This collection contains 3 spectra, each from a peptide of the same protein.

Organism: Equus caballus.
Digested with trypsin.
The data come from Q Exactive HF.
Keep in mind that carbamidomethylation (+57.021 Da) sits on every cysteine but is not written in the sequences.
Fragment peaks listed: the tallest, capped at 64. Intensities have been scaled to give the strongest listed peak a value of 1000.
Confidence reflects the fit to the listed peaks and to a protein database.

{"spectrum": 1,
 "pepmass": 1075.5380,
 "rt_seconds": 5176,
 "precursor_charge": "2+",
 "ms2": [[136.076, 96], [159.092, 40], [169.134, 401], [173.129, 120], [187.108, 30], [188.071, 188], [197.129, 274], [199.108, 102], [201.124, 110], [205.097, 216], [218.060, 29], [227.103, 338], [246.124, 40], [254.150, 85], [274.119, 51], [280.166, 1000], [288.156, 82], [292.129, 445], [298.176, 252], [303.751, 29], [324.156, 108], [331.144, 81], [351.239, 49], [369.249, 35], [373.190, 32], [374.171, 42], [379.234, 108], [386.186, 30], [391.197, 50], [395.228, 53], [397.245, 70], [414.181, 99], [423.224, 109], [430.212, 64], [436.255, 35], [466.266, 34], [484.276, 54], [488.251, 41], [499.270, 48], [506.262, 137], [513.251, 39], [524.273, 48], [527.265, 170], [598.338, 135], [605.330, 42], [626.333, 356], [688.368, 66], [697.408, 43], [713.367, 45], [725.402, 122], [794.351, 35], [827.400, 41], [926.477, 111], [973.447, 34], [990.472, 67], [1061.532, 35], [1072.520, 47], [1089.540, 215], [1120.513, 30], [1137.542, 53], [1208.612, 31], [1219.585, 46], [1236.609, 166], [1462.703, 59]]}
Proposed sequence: VPVGCLVSNYFPEPVTVSW
Chance of being right: 0.99
Annotated peaks:
  136.076 immonium Y
  159.092 immonium W
  169.134 a2
  197.129 b2
  205.097 y1
  254.150 int(PVG)
  274.119 y2-H2O
  280.166 int(PVT-H2O)
  288.156 int(TVS)
  292.129 y2
  298.176 int(PVT)
  324.156 int(PEP)
  331.144 int(GCL)
  373.190 y3-H2O
  374.171 int(FPE)
  391.197 y3
  397.245 int(PVTV)
  414.181 int(PVGC)
  423.224 int(PEPV)
  430.212 int(VGCL)
  484.276 int(PVTVS)
  513.251 b5
  524.273 int(PEPVT)
  527.265 int(PVGCL)
  598.338 a6
  626.333 b6
  688.368 y6
  697.408 a7
  725.402 b7
  926.477 b9
  1061.532 y9
  1072.520 b10-NH3
  1089.540 b10
  1208.612 a11
  1219.585 b11-NH3
  1236.609 b11
  1462.703 b13

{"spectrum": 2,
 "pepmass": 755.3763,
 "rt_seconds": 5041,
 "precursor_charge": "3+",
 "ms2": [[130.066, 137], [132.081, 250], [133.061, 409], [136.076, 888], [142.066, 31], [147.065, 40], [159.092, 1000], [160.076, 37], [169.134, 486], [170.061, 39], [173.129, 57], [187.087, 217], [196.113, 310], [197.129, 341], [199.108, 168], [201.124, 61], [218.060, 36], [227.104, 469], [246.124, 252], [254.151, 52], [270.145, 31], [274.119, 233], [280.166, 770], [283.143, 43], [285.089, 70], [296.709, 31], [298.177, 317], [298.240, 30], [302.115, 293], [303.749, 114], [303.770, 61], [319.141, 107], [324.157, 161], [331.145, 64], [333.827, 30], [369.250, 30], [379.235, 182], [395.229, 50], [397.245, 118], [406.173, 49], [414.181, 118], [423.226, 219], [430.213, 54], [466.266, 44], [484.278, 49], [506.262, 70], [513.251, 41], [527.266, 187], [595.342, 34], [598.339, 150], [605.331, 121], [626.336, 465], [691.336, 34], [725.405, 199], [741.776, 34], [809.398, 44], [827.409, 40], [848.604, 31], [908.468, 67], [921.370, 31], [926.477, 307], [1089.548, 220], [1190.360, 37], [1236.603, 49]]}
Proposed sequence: VPVGCLVSNYFPEPVTVSWN
Chance of being right: 0.99
Annotated peaks:
  133.061 y1
  136.076 immonium Y
  159.092 immonium W
  169.134 a2
  173.129 int(VT-CO)
  197.129 b2
  199.108 int(PE-CO)
  201.124 int(VT)
  218.060 int(GC)
  227.104 int(PE)
  246.124 int(SW-CO)
  254.151 int(PVG)
  274.119 int(SW)
  280.166 int(PVT-H2O)
  298.177 int(PVT)
  302.115 y2-NH3
  319.141 y2
  324.157 int(PEP)
  331.145 int(GCL)
  397.245 int(PVTV)
  406.173 y3
  414.181 int(PVGC)
  423.226 int(PEPV)
  430.213 int(VGCL)
  484.278 int(PVTVS)
  513.251 b5
  527.266 int(PVGCL)
  598.339 a6
  626.336 b6
  725.405 b7
  908.468 b9-H2O
  926.477 b9
  1089.548 b10
  1236.603 b11

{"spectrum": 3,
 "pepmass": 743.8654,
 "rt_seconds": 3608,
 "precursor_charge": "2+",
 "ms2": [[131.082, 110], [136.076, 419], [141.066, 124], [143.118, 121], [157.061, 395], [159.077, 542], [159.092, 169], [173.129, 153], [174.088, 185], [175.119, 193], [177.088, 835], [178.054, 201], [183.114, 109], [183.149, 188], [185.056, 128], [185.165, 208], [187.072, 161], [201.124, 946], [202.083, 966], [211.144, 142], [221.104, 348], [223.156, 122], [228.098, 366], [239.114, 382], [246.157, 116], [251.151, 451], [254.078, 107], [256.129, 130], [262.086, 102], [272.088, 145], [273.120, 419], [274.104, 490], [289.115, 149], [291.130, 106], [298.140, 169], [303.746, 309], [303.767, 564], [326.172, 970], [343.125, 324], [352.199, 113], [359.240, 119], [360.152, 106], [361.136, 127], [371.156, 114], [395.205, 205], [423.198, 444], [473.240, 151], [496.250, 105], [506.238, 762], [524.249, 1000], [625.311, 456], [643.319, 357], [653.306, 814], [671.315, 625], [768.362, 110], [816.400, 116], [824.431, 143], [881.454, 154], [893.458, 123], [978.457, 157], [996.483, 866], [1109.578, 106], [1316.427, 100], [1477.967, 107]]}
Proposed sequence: GDIHTFPLDLSNSA
Chance of being right: 0.99
Annotated peaks:
  159.077 y2-H2O
  173.129 int(LS-CO)
  174.088 int(SN-CO)
  177.088 y2
  183.114 int(LS-H2O)
  183.149 int(PL-CO)
  201.124 int(LS)
  202.083 int(SN)
  211.144 int(PL)
  221.104 int(HT-H2O)
  223.156 int(IH-CO)
  239.114 int(HT)
  251.151 int(IH)
  273.120 y3-H2O
  274.104 y3-NH3
  289.115 int(SNS)
  291.130 y3
  326.172 int(PLD)
  352.199 int(IHT)
  360.152 y4-H2O
  361.136 y4-NH3
  395.205 a4
  423.198 b4
  473.240 y5-H2O
  496.250 a5
  506.238 b5-H2O
  524.249 b5
  643.319 a6
  653.306 b6-H2O
  671.315 b6
  768.362 b7
  816.400 y8
  881.454 b8
  978.457 b9-H2O
  996.483 b9
  1109.578 b10

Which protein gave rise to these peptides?
Immunoglobulin heavy constant mu (IGHM, H9GZQ9).

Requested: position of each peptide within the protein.
VPVGCLVSNYFPEPVTVSW (152-170), VPVGCLVSNYFPEPVTVSWN (152-171), GDIHTFPLDLSNSA (177-190).

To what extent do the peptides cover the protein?
34 of the 525 residues, or 6%.